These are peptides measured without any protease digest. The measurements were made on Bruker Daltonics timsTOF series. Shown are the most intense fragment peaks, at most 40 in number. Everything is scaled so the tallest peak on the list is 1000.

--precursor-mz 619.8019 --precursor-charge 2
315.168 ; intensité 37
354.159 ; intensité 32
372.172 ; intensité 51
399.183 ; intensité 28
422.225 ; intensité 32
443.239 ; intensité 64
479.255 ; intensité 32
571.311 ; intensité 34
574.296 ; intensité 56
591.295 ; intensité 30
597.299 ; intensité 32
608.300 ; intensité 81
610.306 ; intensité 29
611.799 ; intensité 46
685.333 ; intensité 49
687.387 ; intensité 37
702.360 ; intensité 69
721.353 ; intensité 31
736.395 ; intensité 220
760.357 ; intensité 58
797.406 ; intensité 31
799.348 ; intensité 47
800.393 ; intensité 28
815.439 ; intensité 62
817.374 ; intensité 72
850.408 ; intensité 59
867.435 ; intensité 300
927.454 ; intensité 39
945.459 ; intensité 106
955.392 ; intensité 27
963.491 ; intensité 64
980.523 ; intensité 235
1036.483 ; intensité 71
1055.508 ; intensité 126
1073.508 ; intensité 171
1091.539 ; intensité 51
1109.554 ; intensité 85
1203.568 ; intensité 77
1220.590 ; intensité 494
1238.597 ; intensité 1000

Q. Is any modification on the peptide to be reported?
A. No modifications to list.

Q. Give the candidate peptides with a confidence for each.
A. {"EEIMKEGKQF": "99%"}

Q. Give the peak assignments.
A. [(422.225, "y3"), (479.255, "y4"), (608.300, "y5"), (736.395, "y6"), (867.435, "y7"), (980.523, "y8"), (1109.554, "y9"), (372.172, "b3"), (760.357, "b6"), (817.374, "b7"), (945.459, "b8"), (1073.508, "b9"), (850.408, "y7-NH3"), (963.491, "y8-NH3"), (1091.539, "y9-H2O"), (354.159, "b3-H2O"), (799.348, "b7-H2O"), (927.454, "b8-H2O"), (1055.508, "b9-H2O"), (1238.597, "precursor"), (315.168, "int(KEG)")]

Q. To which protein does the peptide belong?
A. Acyl-coenzyme A diphosphatase NUDT19 (NUDT19, A8MXV4), residues 330 to 339.

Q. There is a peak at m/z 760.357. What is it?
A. m/z 760.357 represents b6, namely the first 6 residues (EEIMKE), charge 1+.

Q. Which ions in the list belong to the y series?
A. y3, y4, y5, y6, y7, y8 and y9.